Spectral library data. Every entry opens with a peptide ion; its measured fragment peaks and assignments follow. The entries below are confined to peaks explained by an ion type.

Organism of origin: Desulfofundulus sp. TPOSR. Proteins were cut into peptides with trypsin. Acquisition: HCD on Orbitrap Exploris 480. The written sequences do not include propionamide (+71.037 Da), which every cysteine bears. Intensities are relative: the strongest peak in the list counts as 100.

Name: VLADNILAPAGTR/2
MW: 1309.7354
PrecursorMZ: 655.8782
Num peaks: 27
169.098 3 AP internal
175.120 4 y1
185.131 2 LA internal
185.166 29 a2
213.161 29 b2
228.135 4 NI internal
230.079 2 DN internal
284.199 4 b3
301.115 7 ADN internal
333.191 2 y3
343.164 3 DNI internal
399.226 3 b4
414.200 8 LADN internal
484.255 4 y5-NH3
485.271 6 a5
496.242 9 b5-NH3
501.281 45 y5
513.269 8 b5
572.318 45 y6
609.326 6 b6-NH3
626.355 8 b6
685.402 100 y7
798.487 17 y8
912.532 17 y9
1027.561 20 y10
1081.566 2 y11-NH3
1098.594 37 y11
Reliability: 99%